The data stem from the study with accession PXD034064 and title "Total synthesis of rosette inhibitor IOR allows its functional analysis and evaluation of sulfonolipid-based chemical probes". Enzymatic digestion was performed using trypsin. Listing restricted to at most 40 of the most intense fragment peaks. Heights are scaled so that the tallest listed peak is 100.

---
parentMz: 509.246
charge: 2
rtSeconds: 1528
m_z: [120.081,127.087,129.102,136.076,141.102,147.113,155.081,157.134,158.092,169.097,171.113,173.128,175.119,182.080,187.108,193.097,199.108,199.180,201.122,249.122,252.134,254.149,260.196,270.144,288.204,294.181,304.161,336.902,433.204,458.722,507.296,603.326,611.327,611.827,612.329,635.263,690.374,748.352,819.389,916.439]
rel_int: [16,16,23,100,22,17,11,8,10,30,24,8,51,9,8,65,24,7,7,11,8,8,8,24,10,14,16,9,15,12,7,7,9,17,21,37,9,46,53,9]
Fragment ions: 175.12 y1 +R, 304.16 y2 +E, 433.20 y3 +E, 635.26 y5 +SD, 748.35 y6 +L, 819.39 y7 +A, 916.44 y8 +P, 458.72 y8(2+), 199.11 b2 +TP, 270.14 b3 +A, 158.09 y1-NH3, 252.13 b3-H2O, 171.11 a2, 141.10 internal-PA-CO, 169.10 internal-PA, 173.13 internal-LS-CO, 201.12 internal-LS
Candidate: TPALSDEER
Probability correct: 99%
Formula: C41H68N12O18
Monoisotopic mass: 1016.4775 Da
Intensity explained: 49%
Backbone bonds with an ion: 7 of 8
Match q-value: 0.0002
Protein: Nucleoporin Nup88 (PTSG_09504, F2UL71)